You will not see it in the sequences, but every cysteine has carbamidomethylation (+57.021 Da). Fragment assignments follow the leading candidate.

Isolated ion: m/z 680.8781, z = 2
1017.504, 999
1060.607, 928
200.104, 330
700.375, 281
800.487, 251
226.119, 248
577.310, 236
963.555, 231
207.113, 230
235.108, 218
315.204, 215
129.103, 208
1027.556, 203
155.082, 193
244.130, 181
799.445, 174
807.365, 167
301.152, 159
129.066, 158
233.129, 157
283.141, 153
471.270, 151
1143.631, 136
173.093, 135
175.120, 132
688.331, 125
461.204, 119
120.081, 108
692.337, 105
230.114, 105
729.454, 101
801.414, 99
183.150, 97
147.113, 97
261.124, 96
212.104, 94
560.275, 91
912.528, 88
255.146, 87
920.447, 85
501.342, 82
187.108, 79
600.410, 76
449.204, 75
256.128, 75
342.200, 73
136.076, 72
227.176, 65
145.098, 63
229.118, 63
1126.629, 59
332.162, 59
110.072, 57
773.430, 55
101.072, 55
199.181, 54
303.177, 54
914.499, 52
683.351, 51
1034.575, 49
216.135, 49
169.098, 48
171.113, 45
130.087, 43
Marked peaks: 147.11 [y1], 501.34 [y4], 600.41 [y5], 729.45 [y6], 800.49 [y7], 963.56 [y8], 1060.61 [y9], 129.07 [b2], 200.10 [b3], 301.15 [b4], 129.10 [y1-H2O], 130.09 [y1-NH3], 283.14 [b4-H2O], 101.07 [a2], 212.10 [internal GAT-H2O], 230.11 [internal GAT], 332.16 [internal PYA], 461.20 [internal PYAE], 560.28 [internal PYAEV], 688.33 [internal PYAEVQ], 136.08 [Y immonium]
Candidate peptides:
* AGATPYAEVQLLK, probability 99%
Molecular formula: C62H101N15O19
Calculated mass: 1359.7398 Da
Protein's organism: Streptomyces rimosus
Observed mass: 1359.742 Da
Order not fixed by the main ion series: A1-G2, Q10-L12

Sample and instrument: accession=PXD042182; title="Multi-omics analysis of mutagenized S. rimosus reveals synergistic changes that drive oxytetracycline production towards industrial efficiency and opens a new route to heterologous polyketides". Organism: Streptomyces rimosus subsp. rimosus. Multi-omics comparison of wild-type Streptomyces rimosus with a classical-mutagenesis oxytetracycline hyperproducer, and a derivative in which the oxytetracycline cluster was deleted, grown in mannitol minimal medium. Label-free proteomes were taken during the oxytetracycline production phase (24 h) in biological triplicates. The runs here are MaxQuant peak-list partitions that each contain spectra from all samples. The sample: material: cells. Enzymatic digestion was performed using trypsin. The data come from Q Exactive HF. Processing: isotope clusters collapsed and converted to charge 1; other peaks left as measured.